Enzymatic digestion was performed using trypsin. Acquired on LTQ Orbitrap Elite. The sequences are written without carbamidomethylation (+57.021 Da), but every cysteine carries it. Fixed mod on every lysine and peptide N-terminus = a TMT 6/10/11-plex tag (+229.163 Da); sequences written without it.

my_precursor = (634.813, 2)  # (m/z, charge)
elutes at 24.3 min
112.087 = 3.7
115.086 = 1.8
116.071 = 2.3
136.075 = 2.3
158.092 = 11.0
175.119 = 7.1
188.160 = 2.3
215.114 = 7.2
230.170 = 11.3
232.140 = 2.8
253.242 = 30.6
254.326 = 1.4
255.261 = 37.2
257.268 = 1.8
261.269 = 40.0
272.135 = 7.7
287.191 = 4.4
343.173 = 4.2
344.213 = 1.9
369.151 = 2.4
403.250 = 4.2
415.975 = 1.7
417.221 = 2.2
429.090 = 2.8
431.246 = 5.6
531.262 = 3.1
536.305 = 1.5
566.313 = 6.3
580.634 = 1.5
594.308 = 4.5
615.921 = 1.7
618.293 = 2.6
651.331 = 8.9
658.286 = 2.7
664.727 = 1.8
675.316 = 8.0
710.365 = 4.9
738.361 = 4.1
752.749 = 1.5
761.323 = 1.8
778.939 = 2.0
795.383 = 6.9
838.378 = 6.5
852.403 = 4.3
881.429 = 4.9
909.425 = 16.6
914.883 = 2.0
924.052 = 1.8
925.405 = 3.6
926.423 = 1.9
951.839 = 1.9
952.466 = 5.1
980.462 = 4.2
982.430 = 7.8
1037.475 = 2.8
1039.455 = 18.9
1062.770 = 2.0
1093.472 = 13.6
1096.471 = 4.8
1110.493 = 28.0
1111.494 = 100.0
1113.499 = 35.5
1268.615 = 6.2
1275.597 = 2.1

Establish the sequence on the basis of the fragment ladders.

The precursor at m/z 634.813, charge 2+, has a neutral mass of 1267.611 Da.

y ladder as read from the C-terminus, with water plus a proton (19.018) as the base:
y1 175.119: +156.101 = R
y2 232.140: +57.021 = G
y ion 417.221: +185.081 = possibly A + N, or G + Q (order not shown)
y ion 531.262: +114.041 = a mass that would fit N, or G + G
y ion 618.293: +87.031 = S
y ion 675.316: +57.023 = G
y ion 838.378: +163.062 = Y
y ion 925.405: +87.027 = S
y ion 982.430: +57.025 = G
Remainder from the last y ion to MH+: 286.19 = G with the terminal +229.16

Beginning at a proton (1.007), read the b ions from the N-terminus:
b1 287.191: +286.184 = G with the terminal +229.16
b2 344.213: +57.022 = G
b3 431.246: +87.033 = S
b4 594.308: +163.062 = Y
b5 651.331: +57.023 = G
b6 738.361: +87.030 = S
b7 795.383: +57.022 = G
b8 852.403: +57.020 = G
b9 909.425: +57.022 = G
b10 980.462: +71.037 = A
b11 1037.475: +57.013 = G
The last b ion falls 213.13 short of MH+ minus water, which corresponds to possibly G + R (order not shown)

The peptide GGSYGSGGGAGGR is the match, with a theoretical mass of 1267.611 Da.

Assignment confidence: confident, 99%
Peak annotations:
- b9+, 909.425
- intact tag, 230.170
- y1-NH3+, 158.092
- b5+, 651.331
- y9+, 675.316
- y12+, 982.430
- y3-NH3+, 272.135
- y2-NH3+, 215.114
- y1+, 175.119
- b7+, 795.383
- y10+, 838.378
- a4+, 566.313
- precursor+, 1268.615
- b3+, 431.246
- a10+, 952.466
- a6+, 710.365
- a9+, 881.429
- b4+, 594.308
- b1+, 287.191
- b8+, 852.403
- a3+, 403.250
- y4-NH3+, 343.173
- b10+, 980.462
- b6+, 738.361
- Imm-R-NH3, 112.087
- y11+, 925.405
- y7+, 531.262
- b11+, 1037.475
- y2+, 232.140
- y9-NH3+, 658.286
- y8+, 618.293
- Imm-Y, 136.075
- y5+, 417.221
- b2+, 344.213